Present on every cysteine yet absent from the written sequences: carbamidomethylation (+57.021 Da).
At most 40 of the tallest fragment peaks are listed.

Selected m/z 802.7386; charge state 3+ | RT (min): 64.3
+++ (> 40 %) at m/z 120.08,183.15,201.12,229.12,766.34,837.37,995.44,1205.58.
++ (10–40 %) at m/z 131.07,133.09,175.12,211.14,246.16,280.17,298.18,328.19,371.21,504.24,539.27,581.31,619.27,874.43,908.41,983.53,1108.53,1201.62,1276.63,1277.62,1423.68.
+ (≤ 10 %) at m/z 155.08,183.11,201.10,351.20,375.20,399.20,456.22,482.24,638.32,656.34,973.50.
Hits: {"DLVGPGPFTVFAPLSAAFDEEAR": "99%"}
Modifications: none; Formula: C111H164N26O34; Calculated mass: 2405.1903 Da; Precursor mass error: +1.5 ppm; Bonds covered: 14 of 22; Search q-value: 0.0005; From protein: Stabilin-2 (STAB2, Q8WWQ8); Protein positions: 1623-1645; Species: Homo sapiens; Precursor neutral mass: 2405.194 Da
Annotation:
* 120.08 = imm F
* 155.08 = internal-GP
* 175.12 = y1
* 183.15 = internal-PL-CO
* 201.12 = a2
* 211.14 = internal-PL
* 229.12 = b2
* 246.16 = y2
* 280.17 = internal-PLS-H2O
* 298.18 = internal-PLS
* 328.19 = b3
* 375.20 = y3
* 399.20 = internal-PGPF
* 504.24 = y4
* 619.27 = y5
* 766.34 = y6
* 837.37 = y7
* 908.41 = y8
* 983.53 = b10
* 995.44 = y9
* 1108.53 = y10
* 1201.62 = b12
* 1205.58 = y11
* 1423.68 = y13

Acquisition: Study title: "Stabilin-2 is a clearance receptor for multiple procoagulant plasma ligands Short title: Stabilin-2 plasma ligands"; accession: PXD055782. Taxonomy: Homo sapiens. Recorded for this sample: material: cultured cells incubated with human plasma; treatment: human plasma and biotin (TurboID proximity labeling); extract: streptavidin pull-down of biotinylated proteins. Proteins were cut into peptides with trypsin. These are HCD spectra acquired on Q Exactive.